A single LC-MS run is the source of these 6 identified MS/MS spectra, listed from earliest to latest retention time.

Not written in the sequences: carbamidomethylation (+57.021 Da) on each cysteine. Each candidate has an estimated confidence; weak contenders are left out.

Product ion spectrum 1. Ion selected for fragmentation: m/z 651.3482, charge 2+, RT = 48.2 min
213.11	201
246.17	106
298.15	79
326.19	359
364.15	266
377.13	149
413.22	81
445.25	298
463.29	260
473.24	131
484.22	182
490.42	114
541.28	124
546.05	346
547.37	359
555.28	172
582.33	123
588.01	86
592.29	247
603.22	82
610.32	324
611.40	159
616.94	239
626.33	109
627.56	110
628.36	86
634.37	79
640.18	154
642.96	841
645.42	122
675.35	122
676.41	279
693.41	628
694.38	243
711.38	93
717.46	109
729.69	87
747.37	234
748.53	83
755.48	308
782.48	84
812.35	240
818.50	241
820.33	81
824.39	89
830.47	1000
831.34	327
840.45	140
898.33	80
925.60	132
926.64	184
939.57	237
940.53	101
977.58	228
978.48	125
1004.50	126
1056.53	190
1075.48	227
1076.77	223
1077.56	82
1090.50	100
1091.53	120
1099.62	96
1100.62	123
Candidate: IIADAAAEGLMAR
Estimated confidence: 99%
Chemical formula: C55H96N16O18S
Monoisotopic mass: 1300.6809 Da
Source protein: Small ribosomal subunit protein uS2 (rpsB, U1FGR2)
Peak labels:
mz,ion
246.17,y(2)+ +AR
377.13,y(3)+ +M
490.42,y(4)+ +L
547.37,y(5)+ +G
676.41,y(6)+ +E
747.37,y(7)+ +A
818.50,y(8)+ +A
445.25,y(9)++ +A
1004.50,y(10)+ +D
1075.48,y(11)+ +A
298.15,b(3)+ +IIA
413.22,b(4)+ +D
484.22,b(5)+ +A
555.28,b(6)+ +A
626.33,b(7)+ +A
755.48,b(8)+ +E
812.35,b(9)+ +G
925.60,b(10)+ +L
1056.53,b(11)+ +M
473.24,y(4)-NH3+
1099.62,a(12)+
748.53,y(7)+ 13C

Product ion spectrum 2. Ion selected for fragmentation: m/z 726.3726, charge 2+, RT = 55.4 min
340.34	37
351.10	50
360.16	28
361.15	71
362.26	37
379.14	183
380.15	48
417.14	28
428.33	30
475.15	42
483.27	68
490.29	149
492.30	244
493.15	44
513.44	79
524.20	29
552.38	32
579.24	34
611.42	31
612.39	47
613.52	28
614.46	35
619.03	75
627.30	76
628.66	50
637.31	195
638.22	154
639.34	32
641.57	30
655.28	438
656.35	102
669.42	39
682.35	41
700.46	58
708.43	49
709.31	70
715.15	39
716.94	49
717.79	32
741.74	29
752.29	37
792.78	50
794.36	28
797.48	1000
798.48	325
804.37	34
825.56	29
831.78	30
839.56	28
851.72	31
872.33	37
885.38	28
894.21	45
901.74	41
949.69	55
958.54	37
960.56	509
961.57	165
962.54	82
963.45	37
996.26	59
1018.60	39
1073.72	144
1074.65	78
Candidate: NTYIYPPLPSMR
Estimated confidence: 99%
Chemical formula: C67H102N16O18S
Monoisotopic mass: 1450.7279 Da
Source protein: methylmalonyl-CoA mutase (H641_07687, U1GFN7)
Peak labels:
mz,ion
490.29,y(4)+
700.46,y(6)+ +PL
797.48,y(7)+ +P
960.56,y(8)+ +Y
1073.72,y(9)+ +I
379.14,b(3)+ +NTY
492.30,b(4)+ +I
655.28,b(5)+ +Y
962.54,b(8)+ +PPL
682.35,y(6)-H2O+
361.15,b(3)-H2O+
637.31,b(5)-H2O+
627.30,a(5)+
380.15,b(3)+ 13C
493.15,b(4)+ 13C
656.35,b(5)+ 13C
798.48,y(7)+ 13C
961.57,y(8)+ 13C
963.45,b(8)+ 13C
1074.65,y(9)+ 13C

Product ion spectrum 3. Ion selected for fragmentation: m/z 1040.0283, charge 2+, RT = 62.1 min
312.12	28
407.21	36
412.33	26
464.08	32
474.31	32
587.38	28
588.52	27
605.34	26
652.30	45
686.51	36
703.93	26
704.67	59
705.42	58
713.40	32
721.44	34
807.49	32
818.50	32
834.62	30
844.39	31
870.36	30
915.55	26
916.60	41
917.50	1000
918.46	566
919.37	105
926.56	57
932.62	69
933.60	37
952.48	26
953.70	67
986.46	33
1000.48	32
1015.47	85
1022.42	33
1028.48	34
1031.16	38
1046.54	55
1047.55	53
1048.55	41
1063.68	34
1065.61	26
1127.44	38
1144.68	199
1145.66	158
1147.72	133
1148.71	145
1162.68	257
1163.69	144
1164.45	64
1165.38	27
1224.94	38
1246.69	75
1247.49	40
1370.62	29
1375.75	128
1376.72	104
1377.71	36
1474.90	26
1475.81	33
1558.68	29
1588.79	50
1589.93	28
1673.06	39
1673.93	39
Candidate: YTGGILVEVTEPPAGGMPYK
Estimated confidence: 90%
Chemical formula: C95H147N21O29S
Monoisotopic mass: 2078.0394 Da
Source protein: Methylmalonyl-CoA epimerase (H641_01898, U1FEA6)
Peak labels:
mz,ion
407.21,y(3)+ +PYK
652.30,y(6)+ +GGM
917.50,y(9)+ +PPA
1046.54,y(10)+ +E
1147.72,y(11)+ +T
1246.69,y(12)+ +V
1375.75,y(13)+ +E
1474.90,y(14)+ +V
605.34,b(6)+
932.62,b(9)+ +VEV
1162.68,b(11)+ +TE
1028.48,y(10)-H2O+
474.31,b(5)-H2O+
587.38,b(6)-H2O+
686.51,b(7)-H2O+
915.55,b(9)-NH3+
1144.68,b(11)-H2O+
1031.16,p-H2O++
918.46,y(9)+ 13C
933.60,b(9)+ 13C
1145.66,b(11)-H2O+ 13C
1163.69,b(11)+ 13C
1247.49,y(12)+ 13C
1376.72,y(13)+ 13C

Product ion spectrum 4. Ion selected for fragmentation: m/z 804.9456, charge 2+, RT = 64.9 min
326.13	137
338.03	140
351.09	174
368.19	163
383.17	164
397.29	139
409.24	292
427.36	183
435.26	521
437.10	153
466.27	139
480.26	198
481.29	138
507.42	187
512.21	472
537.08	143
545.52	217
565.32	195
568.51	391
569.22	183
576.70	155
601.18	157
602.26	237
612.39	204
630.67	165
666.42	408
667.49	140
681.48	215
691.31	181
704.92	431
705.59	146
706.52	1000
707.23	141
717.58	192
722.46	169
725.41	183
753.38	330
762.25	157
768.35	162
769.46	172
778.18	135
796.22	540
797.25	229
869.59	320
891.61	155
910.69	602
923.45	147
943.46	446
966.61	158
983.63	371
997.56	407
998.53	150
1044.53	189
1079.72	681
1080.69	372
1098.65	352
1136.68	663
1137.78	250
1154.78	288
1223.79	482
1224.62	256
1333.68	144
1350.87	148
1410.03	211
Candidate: ALAAAITSLMTGVAYR
Estimated confidence: 99%
Chemical formula: C71H121N19O21S
Monoisotopic mass: 1607.8705 Da
Source protein: Vitamin B12-dependent ribonucleotide reductase (H641_01046, U1FF72)
Peak labels:
mz,ion
338.03,y(2)+ +YR
409.24,y(3)+ +A
565.32,y(5)+ +GV
666.42,y(6)+ +T
910.69,y(8)+ +LM
997.56,y(9)+ +S
1098.65,y(10)+ +T
769.46,y(15)++
612.39,b(7)+
943.46,b(10)+ +SLM
1044.53,b(11)+ +T
681.48,b(8)-H2O+
796.22,p-H2O++
667.49,y(6)+ 13C
998.53,y(9)+ 13C

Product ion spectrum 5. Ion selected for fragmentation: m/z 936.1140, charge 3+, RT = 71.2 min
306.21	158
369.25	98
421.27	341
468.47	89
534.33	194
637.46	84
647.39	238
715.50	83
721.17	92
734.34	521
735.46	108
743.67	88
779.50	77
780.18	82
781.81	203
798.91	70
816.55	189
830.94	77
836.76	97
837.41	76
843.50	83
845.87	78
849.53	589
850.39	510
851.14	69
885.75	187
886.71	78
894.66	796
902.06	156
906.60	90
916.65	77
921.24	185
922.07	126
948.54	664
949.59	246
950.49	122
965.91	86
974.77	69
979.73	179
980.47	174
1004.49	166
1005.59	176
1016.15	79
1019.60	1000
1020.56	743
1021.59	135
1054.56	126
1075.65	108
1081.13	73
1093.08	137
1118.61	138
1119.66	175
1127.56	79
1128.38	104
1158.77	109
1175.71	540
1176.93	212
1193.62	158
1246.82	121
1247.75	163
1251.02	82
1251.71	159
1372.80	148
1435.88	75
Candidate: GYDSDNPRVPGDVGMAGVAVDSILDMR
Estimated confidence: 99%
Chemical formula: C117H188N34O42S2
Monoisotopic mass: 2805.3062 Da
Source protein: methylmalonyl-CoA mutase (H641_07687, U1GFN7)
Peak labels:
mz,ion
306.21,y(2)+ +MR
421.27,y(3)+ +D
534.33,y(4)+ +L
647.39,y(5)+ +I
734.34,y(6)+ +S
849.53,y(7)+ +D
948.54,y(8)+ +V
1019.60,y(9)+ +A
1118.61,y(10)+ +V
1175.71,y(11)+ +G
1246.82,y(12)+ +A
902.06,y(18)++
1004.49,b(9)+
637.46,b(12)++ +PGD
1372.80,b(13)+ +V
715.50,b(14)++ +G
816.55,b(16)++ +MA
894.66,b(18)++ +GV
979.73,b(20)++ +AV
1193.62,b(24)++
1251.02,b(25)++ +D
735.46,y(6)+ 13C
949.59,y(8)+ 13C
1020.56,y(9)+ 13C

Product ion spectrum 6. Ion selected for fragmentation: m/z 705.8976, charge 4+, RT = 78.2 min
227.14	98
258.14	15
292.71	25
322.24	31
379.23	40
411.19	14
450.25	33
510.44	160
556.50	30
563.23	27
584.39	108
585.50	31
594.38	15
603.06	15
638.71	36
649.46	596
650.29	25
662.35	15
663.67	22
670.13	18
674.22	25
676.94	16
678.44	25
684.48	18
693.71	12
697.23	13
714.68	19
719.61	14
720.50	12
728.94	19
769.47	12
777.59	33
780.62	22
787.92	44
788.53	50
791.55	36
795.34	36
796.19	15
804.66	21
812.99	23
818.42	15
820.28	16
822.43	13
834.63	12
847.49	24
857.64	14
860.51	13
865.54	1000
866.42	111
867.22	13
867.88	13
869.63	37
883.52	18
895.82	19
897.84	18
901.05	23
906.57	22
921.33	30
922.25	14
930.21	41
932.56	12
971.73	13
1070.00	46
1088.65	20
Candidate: [Gln->pyro-Glu]-QAVEADVHVVGVSSLAAGHLTLVPALRK
Estimated confidence: 90%
Chemical formula: C126H210N36O37
Monoisotopic mass: 2819.5658 Da
Source protein: methylmalonyl-CoA mutase (H641_07687, U1GFN7)
Peak labels:
mz,ion
584.39,y(5)+
292.71,y(5)++
780.62,y(23)+++
1088.65,b(11)+
510.44,y(15)-H2O+++
678.44,b(7)-H2O+
585.50,y(5)+ 13C

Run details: The sample is from Cutibacterium granulosum DSM 20700. The protease used was trypsin. The measurements used Orbitrap Fusion Lumos as the mass spectrometer and CID for fragmentation. MS2 resolution: low (0.5 m/z tolerance).